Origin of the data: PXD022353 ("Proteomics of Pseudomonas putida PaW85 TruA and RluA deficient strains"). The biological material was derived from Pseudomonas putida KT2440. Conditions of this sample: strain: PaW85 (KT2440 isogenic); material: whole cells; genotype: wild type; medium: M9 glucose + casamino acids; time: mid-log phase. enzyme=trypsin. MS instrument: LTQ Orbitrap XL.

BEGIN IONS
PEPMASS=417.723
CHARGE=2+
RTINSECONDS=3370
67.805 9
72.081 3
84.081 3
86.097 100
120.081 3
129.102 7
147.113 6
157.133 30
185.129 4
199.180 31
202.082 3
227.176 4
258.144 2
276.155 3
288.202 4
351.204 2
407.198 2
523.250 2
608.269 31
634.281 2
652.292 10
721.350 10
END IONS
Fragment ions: [(147.113, "y1"), (276.155, "y2"), (407.198, "y3"), (608.269, "y5"), (721.350, "y6"), (227.176, "b2"), (129.102, "y1-H2O"), (258.144, "y2-H2O"), (199.180, "a2"), (202.082, "int(SN)"), (84.081, "Imm-K-NH3"), (86.097, "Imm-L/I")]
Best hit: LLSNMEK 0.99
Mods: none; Calculated mass: 833.4317 Da; Backbone bonds with an ion: 5 of 6; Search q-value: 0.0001; Organism: Pseudomonas putida